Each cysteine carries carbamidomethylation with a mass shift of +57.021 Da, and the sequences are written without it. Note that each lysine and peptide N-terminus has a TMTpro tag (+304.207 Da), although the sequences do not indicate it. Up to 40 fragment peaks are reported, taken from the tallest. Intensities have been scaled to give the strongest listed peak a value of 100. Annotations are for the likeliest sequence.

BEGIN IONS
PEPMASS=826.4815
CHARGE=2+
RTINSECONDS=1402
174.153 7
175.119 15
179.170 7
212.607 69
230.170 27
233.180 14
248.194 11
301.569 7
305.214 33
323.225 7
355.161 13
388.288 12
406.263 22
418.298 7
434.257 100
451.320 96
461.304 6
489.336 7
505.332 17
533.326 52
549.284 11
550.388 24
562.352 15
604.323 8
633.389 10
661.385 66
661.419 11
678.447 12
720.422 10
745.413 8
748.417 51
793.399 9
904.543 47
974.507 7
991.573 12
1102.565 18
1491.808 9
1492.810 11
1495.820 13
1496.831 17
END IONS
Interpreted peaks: 305.21: tag ion, 355.16: int(PEQ), 406.26: a1, 434.26: b1, 451.32: y1, 505.33: a2, 533.33: b2, 550.39: y2, 633.39: a3, 661.39: b3, 661.42: y3-NH3, 678.45: y3, 720.42: a4, 748.42: b4, 904.54: y5, 974.51: b6, 991.57: y6, 1102.57: b7
Candidate: EVQSPEQVK
Certainty: confident
Alternatives: none in contention
Monoisotopic mass: 1650.9438 Da
Matched intensity: 67%
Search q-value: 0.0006

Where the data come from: The sample comes from Rattus norvegicus. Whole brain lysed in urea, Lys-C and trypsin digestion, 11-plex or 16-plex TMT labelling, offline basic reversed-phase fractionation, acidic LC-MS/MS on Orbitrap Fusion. Sample details: material: whole brain. Cleavage enzyme: trypsin. Note that the data were acquired on Orbitrap Fusion with HCD fragmentation.